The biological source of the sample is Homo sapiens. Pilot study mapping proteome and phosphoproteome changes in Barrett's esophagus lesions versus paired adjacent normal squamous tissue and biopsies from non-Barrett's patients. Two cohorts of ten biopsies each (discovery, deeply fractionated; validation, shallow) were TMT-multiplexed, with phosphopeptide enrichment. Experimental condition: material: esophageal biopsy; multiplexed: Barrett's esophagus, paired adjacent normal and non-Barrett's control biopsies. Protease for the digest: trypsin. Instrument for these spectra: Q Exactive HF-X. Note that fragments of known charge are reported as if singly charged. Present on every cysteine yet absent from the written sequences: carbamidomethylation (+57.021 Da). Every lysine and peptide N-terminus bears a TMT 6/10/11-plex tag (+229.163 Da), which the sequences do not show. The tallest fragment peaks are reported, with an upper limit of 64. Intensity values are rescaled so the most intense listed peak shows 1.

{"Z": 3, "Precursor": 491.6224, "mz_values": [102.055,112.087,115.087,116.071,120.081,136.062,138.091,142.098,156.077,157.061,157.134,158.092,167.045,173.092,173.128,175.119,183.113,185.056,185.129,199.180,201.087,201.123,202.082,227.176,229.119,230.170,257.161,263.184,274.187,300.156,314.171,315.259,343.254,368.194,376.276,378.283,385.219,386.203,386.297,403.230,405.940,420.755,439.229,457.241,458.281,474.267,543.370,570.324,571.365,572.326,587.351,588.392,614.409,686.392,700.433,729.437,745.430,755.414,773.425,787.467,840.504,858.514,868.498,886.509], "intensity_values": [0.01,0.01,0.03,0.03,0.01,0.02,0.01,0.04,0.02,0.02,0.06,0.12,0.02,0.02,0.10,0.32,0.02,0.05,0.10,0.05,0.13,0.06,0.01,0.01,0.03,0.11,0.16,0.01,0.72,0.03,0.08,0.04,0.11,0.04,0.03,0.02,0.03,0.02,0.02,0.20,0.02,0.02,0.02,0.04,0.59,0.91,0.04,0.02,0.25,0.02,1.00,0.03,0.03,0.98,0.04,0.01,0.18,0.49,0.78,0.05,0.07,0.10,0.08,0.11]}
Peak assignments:
y(5): 587.35
b(4): 686.39
y(4): 474.27
b(5): 773.43
y(2): 274.19
b(2): 458.28
b(5)-H2O: 755.41
y(1): 175.12
b(3): 571.37
y(3): 403.23
a(5): 745.43
y(2)-NH3: 257.16
internal-AE: 201.09
y(1)-NH3: 158.09
intact tag: 230.17
b(6): 886.51
b(1): 343.25
internal-IA: 185.13
internal-SI-CO: 173.13
a(6): 858.51
b(6)-H2O: 868.50
internal-IAE: 314.17
internal-IA-CO: 157.13
internal-SI: 201.12
y(7): 787.47
internal-II-CO: 199.18
a(1): 315.26
y(4)-NH3: 457.24
y(6): 700.43
a(3): 543.37
y(3)-H2O: 385.22
internal-DL: 229.12
internal-AEV: 300.16
internal-AE-CO: 173.09
internal-SI-H2O: 183.11
y(3)-NH3: 386.20
y(5)-NH3: 570.32
imm R-NH3: 112.09
imm E: 102.06
internal-II: 227.18
Proposed peptide: LDLDSIIAEVR (prob. 0.99)
Mods: only the fixed ones
Theoretical neutral mass: 1471.8449 Da
Precursor mass error: +0.3 ppm
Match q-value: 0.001
Precursor neutral mass: 1471.845 Da
Specificity: one end was not made by the enzyme